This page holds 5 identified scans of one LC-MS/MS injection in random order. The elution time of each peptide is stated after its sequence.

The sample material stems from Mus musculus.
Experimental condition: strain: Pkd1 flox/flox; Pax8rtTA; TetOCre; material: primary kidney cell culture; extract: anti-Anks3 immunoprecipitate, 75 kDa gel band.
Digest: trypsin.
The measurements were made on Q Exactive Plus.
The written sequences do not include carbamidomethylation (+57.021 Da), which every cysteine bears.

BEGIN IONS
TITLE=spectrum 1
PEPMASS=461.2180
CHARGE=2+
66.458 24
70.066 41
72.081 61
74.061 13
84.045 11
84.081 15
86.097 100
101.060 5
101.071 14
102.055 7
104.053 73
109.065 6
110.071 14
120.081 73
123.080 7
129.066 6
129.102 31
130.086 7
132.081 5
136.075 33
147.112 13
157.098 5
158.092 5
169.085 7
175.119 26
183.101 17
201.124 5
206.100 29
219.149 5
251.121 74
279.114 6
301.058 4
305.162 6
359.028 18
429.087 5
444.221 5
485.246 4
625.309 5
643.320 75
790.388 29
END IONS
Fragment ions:
74.061 imm T
104.053 imm M
120.081 imm F
136.075 imm Y
158.092 y1-17
175.119 y1
251.121 a2
279.114 b2
305.162 y2-17
485.246 y3
625.309 y5-18
643.320 y5
790.388 y6
Best hit: MFGTYFR (high)
Retention time: 91.1 min

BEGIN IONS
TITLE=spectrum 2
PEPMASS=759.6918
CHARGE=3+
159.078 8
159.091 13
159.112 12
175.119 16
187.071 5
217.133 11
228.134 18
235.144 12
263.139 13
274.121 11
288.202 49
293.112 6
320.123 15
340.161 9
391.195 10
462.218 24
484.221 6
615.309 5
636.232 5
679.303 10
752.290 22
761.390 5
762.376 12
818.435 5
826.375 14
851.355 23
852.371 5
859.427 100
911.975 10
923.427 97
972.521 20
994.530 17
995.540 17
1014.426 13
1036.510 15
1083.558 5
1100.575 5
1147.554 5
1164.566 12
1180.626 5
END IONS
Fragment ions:
159.078 a2
175.119 y1
187.071 b2
228.134 int. VQ
235.144 int. VY-28
263.139 int. VY
274.121 int. CL
288.202 y2
293.112 int. YE
340.161 y5^2+
391.195 int. YVQ
462.218 y7^2+
615.309 y5-64
636.232 int. PFM(ox)ED
679.303 y5
752.290 b6
762.376 y6-64
826.375 y6
851.355 b7
859.427 y7-64
923.427 y7
1014.426 b8
1036.510 y8
1100.575 y9-64
1147.554 y9-17
1164.566 y9
Best hit: DAYECLVYVQLPFM(ox)EDLR (very high)
Retention time: 156.9 min

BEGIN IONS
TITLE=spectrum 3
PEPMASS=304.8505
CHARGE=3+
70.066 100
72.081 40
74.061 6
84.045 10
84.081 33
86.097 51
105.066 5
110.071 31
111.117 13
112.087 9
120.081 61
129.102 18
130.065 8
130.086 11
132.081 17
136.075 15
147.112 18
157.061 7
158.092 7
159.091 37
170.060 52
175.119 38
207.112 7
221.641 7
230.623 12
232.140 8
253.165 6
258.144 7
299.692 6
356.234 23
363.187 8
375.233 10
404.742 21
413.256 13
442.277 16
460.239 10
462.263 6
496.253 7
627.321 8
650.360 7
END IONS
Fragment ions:
70.066 imm P
72.081 imm V
86.097 imm L/I
112.087 imm R-17
158.092 y1-17
175.119 y1
221.641 y4^2+
299.692 y5^2+
356.234 y6^2+
404.742 y7-17^2+
413.256 y7^2+
442.277 y4
650.360 b6-17
Best hit: SNLRPVAR (very high)
Retention time: 26.6 min

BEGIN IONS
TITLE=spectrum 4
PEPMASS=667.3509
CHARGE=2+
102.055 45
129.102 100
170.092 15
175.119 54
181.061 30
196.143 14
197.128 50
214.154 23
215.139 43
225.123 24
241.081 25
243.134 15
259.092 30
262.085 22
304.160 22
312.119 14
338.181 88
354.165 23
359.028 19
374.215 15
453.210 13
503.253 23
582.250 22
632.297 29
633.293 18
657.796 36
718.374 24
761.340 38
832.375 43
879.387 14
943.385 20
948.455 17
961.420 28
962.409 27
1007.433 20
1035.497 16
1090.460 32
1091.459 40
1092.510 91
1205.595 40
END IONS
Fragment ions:
102.055 imm E
175.119 y1
304.160 y2
718.374 y6
948.455 y8
1035.497 y9
1092.510 y10
1205.595 y11
Best hit: KLGSTEATIEER (very high)
Retention time: 41.0 min

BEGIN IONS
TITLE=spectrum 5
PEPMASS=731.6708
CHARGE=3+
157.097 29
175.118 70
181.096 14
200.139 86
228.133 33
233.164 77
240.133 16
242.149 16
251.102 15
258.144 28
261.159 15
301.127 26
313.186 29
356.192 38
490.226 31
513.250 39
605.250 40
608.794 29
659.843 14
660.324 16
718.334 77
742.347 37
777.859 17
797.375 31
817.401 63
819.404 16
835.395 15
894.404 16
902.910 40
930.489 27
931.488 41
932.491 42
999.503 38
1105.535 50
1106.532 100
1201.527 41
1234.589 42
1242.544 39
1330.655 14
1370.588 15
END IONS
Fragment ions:
157.097 b2
175.118 y1
240.133 b3-18
258.144 b3
313.186 int. ALQ
513.250 y4
660.324 y5
742.347 y12^2+
777.859 y13^2+
797.375 y6
894.404 y7-17
902.910 y15^2+
1242.544 y10
1370.588 y11
Best hit: VGTMSYALQAEMNHFHSNR (very high)
Retention time: 98.1 min